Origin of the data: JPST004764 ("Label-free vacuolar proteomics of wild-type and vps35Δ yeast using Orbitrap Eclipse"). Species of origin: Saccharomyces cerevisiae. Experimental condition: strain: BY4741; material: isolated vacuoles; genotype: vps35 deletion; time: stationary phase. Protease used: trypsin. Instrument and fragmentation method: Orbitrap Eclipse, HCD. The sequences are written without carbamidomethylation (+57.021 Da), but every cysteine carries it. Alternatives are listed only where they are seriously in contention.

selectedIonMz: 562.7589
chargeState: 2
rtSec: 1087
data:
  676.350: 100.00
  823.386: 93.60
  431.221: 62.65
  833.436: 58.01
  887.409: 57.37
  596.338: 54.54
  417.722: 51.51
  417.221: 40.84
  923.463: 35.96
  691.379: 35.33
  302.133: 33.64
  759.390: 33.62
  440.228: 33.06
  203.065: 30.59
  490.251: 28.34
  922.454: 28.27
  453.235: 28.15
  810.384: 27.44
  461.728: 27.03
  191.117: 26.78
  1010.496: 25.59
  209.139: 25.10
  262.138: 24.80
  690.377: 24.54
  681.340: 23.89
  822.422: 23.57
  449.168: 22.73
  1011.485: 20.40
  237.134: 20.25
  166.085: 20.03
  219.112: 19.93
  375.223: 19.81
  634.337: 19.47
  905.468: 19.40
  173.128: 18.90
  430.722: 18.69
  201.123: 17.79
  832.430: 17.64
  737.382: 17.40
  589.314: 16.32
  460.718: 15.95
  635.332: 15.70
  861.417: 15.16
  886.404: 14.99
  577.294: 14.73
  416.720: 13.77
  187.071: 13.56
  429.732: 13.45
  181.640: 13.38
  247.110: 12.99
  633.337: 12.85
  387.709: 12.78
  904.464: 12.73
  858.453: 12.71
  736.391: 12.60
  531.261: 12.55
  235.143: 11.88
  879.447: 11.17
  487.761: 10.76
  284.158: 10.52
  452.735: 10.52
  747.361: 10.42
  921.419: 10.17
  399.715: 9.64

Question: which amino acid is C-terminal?
Lysine (K).

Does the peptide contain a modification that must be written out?
Yes, this peptide has oxidation on M4.

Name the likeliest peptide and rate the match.
SDVM(ox)SVDIDK (very strong)

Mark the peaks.
262.138 y2 +DK, 375.223 y3 +I, 490.251 y4 +D, 589.314 y5 +V, 676.350 y6 +S, 823.386 y7 +M(ox), 922.454 y8 +V, 461.728 y8^2+, 203.065 b2 +SD, 302.133 b3 +V, 449.168 b4 +M(ox), 759.390 y7-CH4SO, 858.453 y8-CH4SO, 429.732 y8-CH4SO^2+

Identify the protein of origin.
Small ribosomal subunit protein RACK1 (ASC1, P38011), residues 108 to 117.

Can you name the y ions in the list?
y2, y3, y4, y5, y6, y7 and y8.

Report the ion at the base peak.
It is y6 at m/z 676.350: the last 6 residues (SVDIDK), charge 1+.